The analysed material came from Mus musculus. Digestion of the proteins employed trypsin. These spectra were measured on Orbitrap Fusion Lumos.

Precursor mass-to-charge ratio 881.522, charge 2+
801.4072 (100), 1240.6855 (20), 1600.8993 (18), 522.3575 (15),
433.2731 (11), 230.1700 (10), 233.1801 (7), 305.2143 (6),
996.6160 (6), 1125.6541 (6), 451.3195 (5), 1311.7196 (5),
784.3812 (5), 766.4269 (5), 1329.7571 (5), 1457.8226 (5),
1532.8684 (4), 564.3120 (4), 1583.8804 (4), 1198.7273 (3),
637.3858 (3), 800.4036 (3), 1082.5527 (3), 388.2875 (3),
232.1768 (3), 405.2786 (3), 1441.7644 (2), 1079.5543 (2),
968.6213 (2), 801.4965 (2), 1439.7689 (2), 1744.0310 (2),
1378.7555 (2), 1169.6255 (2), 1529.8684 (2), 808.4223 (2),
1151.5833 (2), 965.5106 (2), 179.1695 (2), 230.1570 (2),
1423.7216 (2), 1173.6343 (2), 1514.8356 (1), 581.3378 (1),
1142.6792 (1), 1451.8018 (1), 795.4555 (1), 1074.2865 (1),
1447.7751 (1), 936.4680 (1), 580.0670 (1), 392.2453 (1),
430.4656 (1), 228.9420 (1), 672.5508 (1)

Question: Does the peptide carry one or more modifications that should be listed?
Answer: Yes - a TMTpro tag on the N-terminus, a TMTpro tag on K3 and a TMTpro tag on K7.

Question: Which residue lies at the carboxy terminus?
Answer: K (lysine).

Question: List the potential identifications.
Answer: [TMTpro]-QMK[TMTpro]EDAK[TMTpro]
Reliability: 99%

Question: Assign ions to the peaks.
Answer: y1 at 451.3195; y2 at 522.3575; y3 at 637.3858; y4 at 766.4269; y5 at 1198.7273; y6 at 1329.7571; b1 at 433.2731; b2 at 564.3120; b3 at 996.6160; b4 at 1125.6541; b5 at 1240.6855; b6 at 1311.7196; a1 at 405.2786; a3 at 968.6213; internal-MK[TMTpro]ED at 808.4223; tag ion at 305.2143

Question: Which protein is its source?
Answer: Troponin C, skeletal muscle (Tnnc2, P20801), residues 83 to 89.

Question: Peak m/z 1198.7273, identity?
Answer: m/z: 1198.7273 | Ion: y5 | Description: the last 5 residues (KEDAK), charge 1+